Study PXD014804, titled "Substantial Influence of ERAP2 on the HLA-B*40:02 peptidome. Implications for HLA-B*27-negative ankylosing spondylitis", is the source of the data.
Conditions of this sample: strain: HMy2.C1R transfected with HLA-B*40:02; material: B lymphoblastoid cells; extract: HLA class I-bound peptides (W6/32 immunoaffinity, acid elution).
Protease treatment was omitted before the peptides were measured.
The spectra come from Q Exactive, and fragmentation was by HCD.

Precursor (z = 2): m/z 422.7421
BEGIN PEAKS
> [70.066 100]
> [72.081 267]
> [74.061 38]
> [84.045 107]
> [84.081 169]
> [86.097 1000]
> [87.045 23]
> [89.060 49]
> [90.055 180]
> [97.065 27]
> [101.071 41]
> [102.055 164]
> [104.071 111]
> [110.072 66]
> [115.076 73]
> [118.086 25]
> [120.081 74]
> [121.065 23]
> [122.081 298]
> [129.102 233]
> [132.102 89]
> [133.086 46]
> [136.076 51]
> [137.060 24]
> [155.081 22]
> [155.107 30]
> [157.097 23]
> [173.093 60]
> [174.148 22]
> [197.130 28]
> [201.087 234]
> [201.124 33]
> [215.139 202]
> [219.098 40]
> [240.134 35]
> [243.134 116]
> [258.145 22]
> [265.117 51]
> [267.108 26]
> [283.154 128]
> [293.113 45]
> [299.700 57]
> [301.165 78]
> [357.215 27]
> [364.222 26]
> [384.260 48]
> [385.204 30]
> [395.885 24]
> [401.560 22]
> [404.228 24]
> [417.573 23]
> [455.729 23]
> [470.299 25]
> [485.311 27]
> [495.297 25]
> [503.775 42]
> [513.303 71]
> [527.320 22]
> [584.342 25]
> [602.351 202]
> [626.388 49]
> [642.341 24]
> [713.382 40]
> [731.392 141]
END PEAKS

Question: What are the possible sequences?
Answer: LEKVGVEA (very strong)

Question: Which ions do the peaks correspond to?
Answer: 72.081 imm. V | 84.045 imm. E-H2O | 84.081 imm. K-NH3 | 86.097 imm. L/I | 90.055 y1 | 102.055 imm. E | 129.102 internal VG-CO | 157.097 internal VG | 201.087 y2-H2O | 215.139 a2 | 219.098 y2 | 240.134 internal EK-H2O | 243.134 b2 | 258.145 internal EK | 357.215 internal EKV | 384.260 internal KVGV | 470.299 b4 | 527.320 b5 | 584.342 y6-H2O | 602.351 y6 | 626.388 b6 | 713.382 y7-H2O | 731.392 y7

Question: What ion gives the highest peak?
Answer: The ion imm. L/I gives the peak at m/z 86.097; it corresponds to the immonium ion of leucine or isoleucine.

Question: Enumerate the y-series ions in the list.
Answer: y1, y2, y6 and y7.

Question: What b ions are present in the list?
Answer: b2, b4, b5 and b6.

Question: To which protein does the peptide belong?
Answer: Small ribosomal subunit protein uS12 (RPS23, P62266), residues 52 to 59.